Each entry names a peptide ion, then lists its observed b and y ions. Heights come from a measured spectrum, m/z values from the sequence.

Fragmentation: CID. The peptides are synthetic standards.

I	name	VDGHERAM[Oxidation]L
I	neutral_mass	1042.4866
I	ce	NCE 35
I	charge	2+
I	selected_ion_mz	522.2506
215.1026(30) <b2+>
272.1241(10) <b3+>
279.1373(30) <y2+>
347.6670(50) <b6++>
350.1744(100) <y3+>
383.1855(180) <b7++>
386.6922(170) <y6++>
409.1830(100) <b4+>
415.2029(999) <y7++>
456.7032(599) <b8++>
472.7164(290) <y8++>
506.2755(130) <y4+>
538.2256(50) <b5+>
635.3181(230) <y5+>
694.3267(40) <b6+>
765.3638(70) <b7+>
772.3770(20) <y6+>
829.3985(70) <y7+>
912.3992(10) <b8+>
944.4254(20) <y8+>

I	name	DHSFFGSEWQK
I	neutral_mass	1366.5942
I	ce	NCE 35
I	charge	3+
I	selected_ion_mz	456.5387
147.1128(214) <y1+>
253.0931(214) <b2+>
275.1714(71) <y2+>
295.6503(143) <y4++>
317.6346(214) <b5++>
339.1663(357) <y5++>
340.1252(143) <b3+>
346.1454(285) <b6++>
367.6770(642) <y6++>
389.6614(357) <b7++>
441.2112(214) <y7++>
461.2507(571) <y3+>
487.1936(642) <b4+>
547.2224(285) <b9++>
590.2933(428) <y4+>
611.2516(999) <b10++>
634.2620(642) <b5+>
677.3253(214) <y5+>
691.2834(285) <b6+>
734.3468(428) <y6+>

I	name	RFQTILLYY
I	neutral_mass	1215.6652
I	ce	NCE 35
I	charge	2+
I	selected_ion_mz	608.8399
182.0812(30) <y1+>
345.1445(370) <y2+>
380.2292(20) <b6++>
432.2354(20) <b3+>
436.7713(180) <b7++>
458.2286(90) <y3+>
518.3029(999) <b8++>
533.2831(10) <b4+>
571.3126(150) <y4+>
646.3671(180) <b5+>
759.4512(180) <b6+>
872.5353(679) <b7+>
1035.5986(170) <b8+>

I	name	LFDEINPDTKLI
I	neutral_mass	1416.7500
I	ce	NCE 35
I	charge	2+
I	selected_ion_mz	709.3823
245.1860(10) <y2+>
261.1598(260) <b2+>
373.2809(30) <y3+>
376.1867(120) <b3+>
400.7292(50) <y7++>
457.2713(240) <y8++>
474.3286(30) <y4+>
505.2293(140) <b4+>
579.3060(559) <y10++>
587.2930(360) <b10++>
589.3555(200) <y5+>
618.3134(999) <b5+>
643.8350(659) <b11++>
652.8403(559) <y11++>
686.4083(869) <y6+>
732.3563(50) <b6+>
829.4091(460) <b7+>
913.5353(30) <y8+>
944.4360(120) <b8+>
1042.5779(30) <y9+>
1045.4836(220) <b9+>
1157.6049(180) <y10+>
1173.5786(60) <b10+>
1286.6627(20) <b11+>
1304.6732(30) <y11+>

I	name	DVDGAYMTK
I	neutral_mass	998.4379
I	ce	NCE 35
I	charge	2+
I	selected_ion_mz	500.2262
215.1026(260) <b2+>
248.1605(30) <y2+>
330.1296(80) <b3+>
379.2010(40) <y3+>
387.1510(20) <b4+>
393.1786(10) <y7++>
458.1881(70) <b5+>
542.2643(110) <y4+>
613.3014(20) <y5+>
621.2515(20) <b6+>
670.3229(170) <y6+>
752.2920(40) <b7+>
785.3498(999) <y7+>
853.3397(30) <b8+>

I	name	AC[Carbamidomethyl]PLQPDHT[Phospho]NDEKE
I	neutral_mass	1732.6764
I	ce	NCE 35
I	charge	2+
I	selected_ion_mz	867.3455
276.1554(40) <y2+>
329.1278(10) <b3+>
405.1980(120) <y3+>
442.2119(120) <b4+>
476.6740(10) <y7++>
520.2249(40) <y4+>
534.1875(30) <y8++>
550.7151(20) <b9++>
570.2704(230) <b5+>
607.7366(30) <b10++>
634.2679(100) <y5+>
646.7432(40) <y10++>
665.2501(40) <b11++>
667.3232(30) <b6+>
703.2852(729) <y11++>
729.7714(40) <b12++>
751.8116(999) <y12++>
782.3502(60) <b7+>
793.8189(330) <b13++>
815.2819(80) <y6+>
831.8269(180) <y13++>
919.4091(100) <b8+>
952.3408(90) <y7+>
1067.3677(130) <y8+>
1100.4231(30) <b9+>
1164.4205(789) <y9+>
1214.4659(40) <b10+>
1292.4791(10) <y10+>
1329.4929(160) <b11+>
1405.5631(60) <y11+>
1458.5355(80) <b12+>
1502.6158(90) <y12+>

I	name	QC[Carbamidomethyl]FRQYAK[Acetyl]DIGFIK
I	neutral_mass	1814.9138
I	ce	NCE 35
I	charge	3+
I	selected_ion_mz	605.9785
260.1969(120) <y2+>
289.0965(50) <b2+>
360.6660(40) <b5++>
407.2653(140) <y3+>
431.7553(370) <y7++>
436.1649(10) <b3+>
442.1976(90) <b6++>
464.2867(709) <y4+>
467.2738(310) <y8++>
477.7162(150) <b7++>
548.8055(220) <y9++>
562.7689(160) <b8++>
577.3708(999) <y5+>
592.2661(90) <b4+>
612.8348(60) <y10++>
620.2824(160) <b9++>
676.8244(100) <b10++>
690.8853(300) <y11++>
692.3978(969) <y6+>
705.3351(80) <b11++>
720.3246(60) <b5+>
764.4196(809) <y12++>
778.8694(150) <b12++>
835.4114(270) <b13++>
844.4349(230) <y13++>
862.5033(789) <y7+>
883.3879(30) <b6+>
933.5404(420) <y8+>
954.4250(619) <b7+>
1096.6038(40) <y9+>

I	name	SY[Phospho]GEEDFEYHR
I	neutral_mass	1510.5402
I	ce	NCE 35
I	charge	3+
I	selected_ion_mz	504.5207
156.5926(30) <y2++>
175.1190(190) <y1+>
238.1242(70) <y3++>
302.6455(240) <y4++>
312.1779(130) <y2+>
331.0690(230) <b2+>
376.1797(629) <y5++>
388.0904(80) <b3+>
433.6932(180) <y6++>
475.2412(589) <y3+>
498.2145(999) <y7++>
517.1330(90) <b4+>
562.7358(60) <y8++>
591.2465(709) <y9++>
604.2838(370) <y4+>
646.1756(160) <b5+>
669.2216(80) <b10++>
712.7614(190) <y10++>
751.3522(120) <y5+>
761.2026(430) <b6+>
866.3792(30) <y6+>
908.2710(70) <b7+>
995.4218(10) <y7+>
1037.3136(30) <b8+>

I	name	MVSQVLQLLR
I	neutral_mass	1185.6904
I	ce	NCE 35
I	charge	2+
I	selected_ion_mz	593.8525
175.1190(99) <y1+>
231.1162(198) <b2+>
288.2030(340) <y2+>
318.1482(55) <b3+>
321.7185(88) <y5++>
371.2527(44) <y6++>
401.2871(428) <y3+>
435.2820(77) <y7++>
446.2068(165) <b4+>
478.7980(505) <y8++>
528.3322(318) <y9++>
529.3456(702) <y4+>
545.2752(516) <b5+>
642.4297(999) <y5+>
658.3593(285) <b6+>
741.4981(439) <y6+>
786.4178(241) <b7+>
869.5567(165) <y7+>
899.5019(241) <b8+>
956.5887(966) <y8+>
1012.5859(340) <b9+>
1055.6571(44) <y9+>

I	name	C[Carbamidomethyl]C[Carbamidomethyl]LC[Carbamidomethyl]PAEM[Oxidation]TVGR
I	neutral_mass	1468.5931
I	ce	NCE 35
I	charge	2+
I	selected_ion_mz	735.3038
232.1404(60) <y2+>
321.0686(120) <b2+>
331.2088(30) <y3+>
390.1895(30) <y7++>
432.2565(50) <y4+>
434.1526(200) <b3+>
438.7158(30) <y8++>
518.7311(30) <y9++>
575.2732(30) <y10++>
579.2919(80) <y5+>
594.1833(350) <b4+>
655.2885(60) <y11++>
691.2360(70) <b5+>
708.3345(140) <y6+>
762.2732(30) <b6+>
779.3716(20) <y7+>
876.4244(999) <y8+>
891.3157(40) <b7+>
1036.4551(340) <y9+>
1038.3512(70) <b8+>
1139.3988(30) <b9+>
1149.5391(140) <y10+>
1238.4673(100) <b10+>
1295.4888(20) <b11+>

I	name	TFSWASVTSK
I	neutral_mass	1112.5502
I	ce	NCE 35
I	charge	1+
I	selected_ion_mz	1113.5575
335.1925(180) <y3+>
336.1554(30) <b3+>
434.2609(250) <y4+>
521.2930(899) <y5+>
522.2347(60) <b4+>
592.3301(599) <y6+>
593.2719(180) <b5+>
680.3038(230) <b6+>
778.4094(500) <y7+>
779.3723(170) <b7+>
865.4414(999) <y8+>
880.4199(130) <b8+>
967.4520(100) <b9+>
1012.5098(50) <y9+>

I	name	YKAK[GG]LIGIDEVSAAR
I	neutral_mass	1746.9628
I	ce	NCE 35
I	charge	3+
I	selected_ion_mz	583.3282
175.1190(30) <y1+>
246.1561(70) <y2+>
292.1656(90) <b2+>
316.6718(10) <y6++>
317.1932(210) <y3+>
359.7159(40) <b5++>
363.2027(20) <b3+>
374.1852(60) <y7++>
404.2252(999) <y4+>
416.2580(390) <b6++>
430.7273(100) <y8++>
444.7687(150) <b7++>
459.2380(90) <y9++>
501.3108(569) <b8++>
503.2936(579) <y5+>
515.7800(170) <y10++>
558.8242(340) <b9++>
572.3220(90) <y11++>
605.3406(90) <b4+>
623.3455(649) <b10++>
632.3362(390) <y6+>
672.8797(659) <b11++>
693.3910(40) <y12++>
716.3958(260) <b12++>
718.4246(180) <b5+>
728.9095(110) <y13++>
747.3632(879) <y7+>
751.9143(250) <b13++>
787.4329(70) <b14++>
831.5087(390) <b6+>
860.4472(80) <y8+>
888.5302(140) <b7+>
917.4687(310) <y9+>
1001.6143(120) <b8+>
1030.5527(10) <y10+>
1116.6411(20) <b9+>

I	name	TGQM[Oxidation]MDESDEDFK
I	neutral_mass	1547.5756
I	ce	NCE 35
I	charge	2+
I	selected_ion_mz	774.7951
287.1350(90) <b3+>
294.1812(410) <y2+>
370.6585(30) <y6++>
409.2082(220) <y3+>
434.1704(250) <b4+>
435.1798(50) <y7++>
538.2507(290) <y4+>
565.2109(200) <b5+>
631.7312(40) <y10++>
653.2777(300) <y5+>
680.2379(310) <b6+>
695.7605(529) <y11++>
724.2712(140) <y12++>
740.3098(749) <y6+>
809.2804(140) <b7+>
869.3523(500) <y7+>
896.3124(50) <b8+>
984.3793(999) <y8+>
1011.3394(170) <b9+>
1115.4198(789) <y9+>
1140.3820(80) <b10+>
1255.4089(420) <b11+>
1262.4552(609) <y10+>
1402.4773(150) <b12+>
1447.5352(10) <y12+>

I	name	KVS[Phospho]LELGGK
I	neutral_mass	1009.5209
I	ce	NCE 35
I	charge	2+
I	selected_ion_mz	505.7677
147.1128(60) <y1+>
187.6235(30) <y4++>
204.1343(100) <y2+>
228.1707(350) <b2+>
252.1448(20) <y5++>
254.6302(30) <b4++>
261.1557(549) <y3+>
319.1515(50) <b5++>
374.2398(999) <y4+>
375.6935(220) <b6++>
392.1860(220) <y7++>
395.1690(80) <b3+>
404.2042(60) <b7++>
432.7150(230) <b8++>
441.7202(110) <y8++>
616.3665(589) <y6+>
637.2957(260) <b5+>
750.3798(280) <b6+>
783.3648(519) <y7+>
807.4012(140) <b7+>
864.4227(170) <b8+>
882.4332(260) <y8+>